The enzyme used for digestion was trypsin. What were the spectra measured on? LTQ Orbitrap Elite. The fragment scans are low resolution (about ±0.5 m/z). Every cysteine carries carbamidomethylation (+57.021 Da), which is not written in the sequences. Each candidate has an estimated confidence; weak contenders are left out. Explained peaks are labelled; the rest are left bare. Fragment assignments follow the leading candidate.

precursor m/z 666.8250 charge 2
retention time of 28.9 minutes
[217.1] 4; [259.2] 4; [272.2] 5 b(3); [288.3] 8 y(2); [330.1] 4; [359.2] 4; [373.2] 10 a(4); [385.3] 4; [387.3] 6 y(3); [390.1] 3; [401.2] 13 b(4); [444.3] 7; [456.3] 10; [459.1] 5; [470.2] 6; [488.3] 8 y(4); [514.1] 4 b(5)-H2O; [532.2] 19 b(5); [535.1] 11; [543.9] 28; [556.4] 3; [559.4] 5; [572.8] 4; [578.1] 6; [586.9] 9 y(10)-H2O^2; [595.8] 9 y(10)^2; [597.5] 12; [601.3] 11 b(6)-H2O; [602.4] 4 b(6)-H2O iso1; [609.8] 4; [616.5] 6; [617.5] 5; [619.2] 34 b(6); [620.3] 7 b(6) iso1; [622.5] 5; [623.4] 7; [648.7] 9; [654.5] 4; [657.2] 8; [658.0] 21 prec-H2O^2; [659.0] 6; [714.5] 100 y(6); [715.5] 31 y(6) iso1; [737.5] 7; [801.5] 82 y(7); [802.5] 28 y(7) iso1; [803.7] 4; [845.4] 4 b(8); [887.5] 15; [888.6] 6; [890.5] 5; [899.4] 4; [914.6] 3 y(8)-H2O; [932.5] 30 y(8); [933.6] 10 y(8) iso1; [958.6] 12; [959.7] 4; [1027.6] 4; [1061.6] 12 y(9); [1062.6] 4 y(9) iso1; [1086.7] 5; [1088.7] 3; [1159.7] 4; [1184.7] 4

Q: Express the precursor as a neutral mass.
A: 1331.635 Da. Working: subtract the proton mass 1.00728 from the m/z, then multiply by 2.

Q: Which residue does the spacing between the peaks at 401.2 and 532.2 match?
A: Spacing 131.0 -> methionine (M), residue mass 131.0.

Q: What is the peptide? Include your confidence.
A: AAEEMSPETVLR, very high, 99%

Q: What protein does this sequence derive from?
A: Mitochondrial RNA binding complex 1 subunit (Tb04.1D20.380, Q57Y19), residues 327 to 338; number of other genes with the same peptide: 1.

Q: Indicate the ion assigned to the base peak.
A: The m/z 714.5 peak is y(6), meaning the last 6 residues (PETVLR), charge 1+.

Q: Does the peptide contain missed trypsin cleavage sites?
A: No missed sites.

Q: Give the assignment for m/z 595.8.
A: You are looking at y(10)^2 at m/z 595.8, which corresponds to the last 10 residues (EEMSPETVLR), charge 2+.